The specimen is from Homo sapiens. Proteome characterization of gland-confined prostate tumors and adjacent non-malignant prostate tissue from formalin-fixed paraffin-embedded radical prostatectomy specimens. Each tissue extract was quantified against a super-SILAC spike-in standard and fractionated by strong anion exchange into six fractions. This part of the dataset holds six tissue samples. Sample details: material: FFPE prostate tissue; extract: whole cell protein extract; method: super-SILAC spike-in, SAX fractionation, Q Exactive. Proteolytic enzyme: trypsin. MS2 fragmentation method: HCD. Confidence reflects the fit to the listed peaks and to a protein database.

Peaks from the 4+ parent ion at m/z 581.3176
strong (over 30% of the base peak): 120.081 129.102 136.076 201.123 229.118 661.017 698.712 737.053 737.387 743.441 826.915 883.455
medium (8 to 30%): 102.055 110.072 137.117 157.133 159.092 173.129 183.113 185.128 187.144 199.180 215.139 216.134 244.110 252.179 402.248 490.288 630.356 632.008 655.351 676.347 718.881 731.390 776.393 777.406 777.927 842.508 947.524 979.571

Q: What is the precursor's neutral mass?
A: M = (m/z − 1.00728) × 4 = 2321.241 Da.

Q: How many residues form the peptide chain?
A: It contains 20 residues.

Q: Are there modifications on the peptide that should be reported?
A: None to report.

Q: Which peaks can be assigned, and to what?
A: 402.248 (y3 +VQR); 630.356 (y5 +EV); 743.441 (y6 +L); 842.508 (y7 +V); 979.571 (y8 +H); 490.288 (y8²⁺); 718.881 (y12²⁺); 776.393 (y13²⁺ +D); 826.915 (y14²⁺ +T); 883.455 (y15²⁺ +L); 632.008 (y16³⁺ +K); 661.017 (y17³⁺ +S); 698.712 (y18³⁺ +L); 737.053 (y19³⁺ +D); 229.118 (b2 +LD); 201.123 (a2); 187.144 (internal LT-CO); 215.139 (internal LT); 216.134 (internal SK); 102.055 (immonium E); 110.072 (immonium H); 737.387 (y19³⁺ M+1)

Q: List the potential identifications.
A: LDLSKLTDEEAQHVLEVVQR (confident, 99%)

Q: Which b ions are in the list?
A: b2.

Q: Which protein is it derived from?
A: Melanophilin (MLPH, Q9BV36), residues 5 to 24.

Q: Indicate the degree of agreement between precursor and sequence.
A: The m/z calculates to 581.3129, so the error is +8.0 ppm.